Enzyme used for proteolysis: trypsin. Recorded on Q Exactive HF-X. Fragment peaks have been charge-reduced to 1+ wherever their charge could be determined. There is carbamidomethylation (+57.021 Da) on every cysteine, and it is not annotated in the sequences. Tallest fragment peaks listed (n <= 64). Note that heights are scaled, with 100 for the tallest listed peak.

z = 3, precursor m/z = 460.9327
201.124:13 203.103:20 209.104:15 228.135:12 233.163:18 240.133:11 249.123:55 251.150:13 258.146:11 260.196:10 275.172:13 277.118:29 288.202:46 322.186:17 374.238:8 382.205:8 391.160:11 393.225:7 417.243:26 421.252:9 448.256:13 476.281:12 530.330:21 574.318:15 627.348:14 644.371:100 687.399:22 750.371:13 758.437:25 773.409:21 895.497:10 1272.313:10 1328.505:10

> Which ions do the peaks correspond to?
275.172  y2 +QK
374.238  y3 +V
574.318  y5 +AE
687.399  y6 +I
758.437  y7 +A
895.497  y8 +H
448.256  y8++
203.103  b2 +TT
258.146  y2-NH3
322.186  internal ALH
393.225  internal ALHA
421.252  internal VALH

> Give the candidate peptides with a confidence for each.
TTVALHAIAEVQK
Conf.: 99%

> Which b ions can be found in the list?
b2.

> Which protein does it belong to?
Protein RecA (recA, P14582, Picosynechococcus sp.), residues 76 to 88.